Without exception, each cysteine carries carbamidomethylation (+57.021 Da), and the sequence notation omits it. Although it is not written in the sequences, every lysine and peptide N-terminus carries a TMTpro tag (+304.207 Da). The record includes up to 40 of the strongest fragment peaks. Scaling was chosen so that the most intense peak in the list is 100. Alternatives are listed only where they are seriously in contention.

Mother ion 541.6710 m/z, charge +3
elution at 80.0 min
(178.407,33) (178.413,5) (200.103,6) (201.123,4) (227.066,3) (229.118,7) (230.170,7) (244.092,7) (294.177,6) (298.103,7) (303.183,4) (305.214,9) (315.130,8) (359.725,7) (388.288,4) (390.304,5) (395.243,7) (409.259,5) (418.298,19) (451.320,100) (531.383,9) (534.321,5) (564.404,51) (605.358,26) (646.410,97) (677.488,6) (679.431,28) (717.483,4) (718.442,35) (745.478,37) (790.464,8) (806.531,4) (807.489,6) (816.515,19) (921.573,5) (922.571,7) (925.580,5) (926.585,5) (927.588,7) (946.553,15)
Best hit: ILDVAQDLK (very strong, 99%)
Modifications: only the fixed ones
Calculated monoisotopic mass: 1621.9900 Da
Intensity explained: 68%
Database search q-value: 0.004
From protein: CCR4-NOT transcription complex subunit 1 (CNOT1, A5YKK6)
Position in protein: 560-568
Residues the ladder does not order: none
Ion assignments:
- 451.320: y1+
- 646.410: b3+
- 564.404: y2+
- 745.478: b4+
- 679.431: y3+
- 816.515: b5+
- 418.298: b1+
- 531.383: b2+
- 305.214: whole tag
- 790.464: y4-NH3+
- 315.130: int(AQD)
- 244.092: int(QD)
- 229.118: int(LD)
- 395.243: y4-H2O++
- 807.489: y4+
- 200.103: int(AQ)
- 390.304: a1+
- 201.123: int(LD-CO)
- 717.483: a4+

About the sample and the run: Derived from Homo sapiens. Conditions of this sample: strain: HCT116; material: cell lysate; extract: soluble fraction after 48-58 °C heat gradient; multiplexed treatments: water control, O-acetyl-ADP-ribose, ADP-ribose, nicotinamide, NAD, AMP (1 mM each). The digesting enzyme was trypsin. The instrument in this experiment was Orbitrap Fusion Lumos; ions were fragmented by HCD.